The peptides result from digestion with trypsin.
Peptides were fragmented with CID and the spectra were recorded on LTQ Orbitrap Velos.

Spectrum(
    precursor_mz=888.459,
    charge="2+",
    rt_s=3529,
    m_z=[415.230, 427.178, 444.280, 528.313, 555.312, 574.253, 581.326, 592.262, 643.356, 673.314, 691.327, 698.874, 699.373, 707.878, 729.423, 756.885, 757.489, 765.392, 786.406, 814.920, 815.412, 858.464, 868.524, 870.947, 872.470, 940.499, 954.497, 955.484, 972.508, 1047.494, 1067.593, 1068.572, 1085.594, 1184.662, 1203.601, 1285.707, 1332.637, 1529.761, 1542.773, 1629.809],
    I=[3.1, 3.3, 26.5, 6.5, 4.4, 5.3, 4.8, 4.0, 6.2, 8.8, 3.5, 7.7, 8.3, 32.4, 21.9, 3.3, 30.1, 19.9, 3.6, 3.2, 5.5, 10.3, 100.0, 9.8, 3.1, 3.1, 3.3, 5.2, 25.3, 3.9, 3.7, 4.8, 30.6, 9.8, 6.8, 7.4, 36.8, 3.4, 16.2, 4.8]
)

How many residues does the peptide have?
15 residues.

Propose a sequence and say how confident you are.
FVDETVLNEREPLSK
Est. probability: 99%

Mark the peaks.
[(444.280, "y4"), (555.312, "y5-H2O"), (574.253, "b5-H2O"), (592.262, "b5"), (643.356, "y11 2+"), (673.314, "b6-H2O"), (691.327, "b6"), (698.874, "y12-H2O 2+"), (699.373, "y12-H2O 2+ iso1"), (707.878, "y12 2+"), (729.423, "y6"), (756.885, "y13-NH3 2+"), (765.392, "y13 2+"), (786.406, "b7-H2O"), (814.920, "y14 2+"), (815.412, "b14 2+"), (858.464, "y7"), (954.497, "y8-H2O"), (955.484, "y8-NH3"), (972.508, "y8"), (1047.494, "b9"), (1068.572, "y9-NH3"), (1085.594, "y9"), (1184.662, "y10"), (1203.601, "b10"), (1285.707, "y11"), (1332.637, "b11"), (1542.773, "b13"), (1629.809, "b14")]

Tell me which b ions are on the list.
b5, b6, b9, b10, b11, b13 and b14.

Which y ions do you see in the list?
y4, y6, y7, y8, y9, y10, y11, y12, y13 and y14.

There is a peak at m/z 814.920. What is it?
The ion y14 2+ gives the peak at m/z 814.920; it corresponds to the last 14 residues (VDETVLNEREPLSK), charge 2+.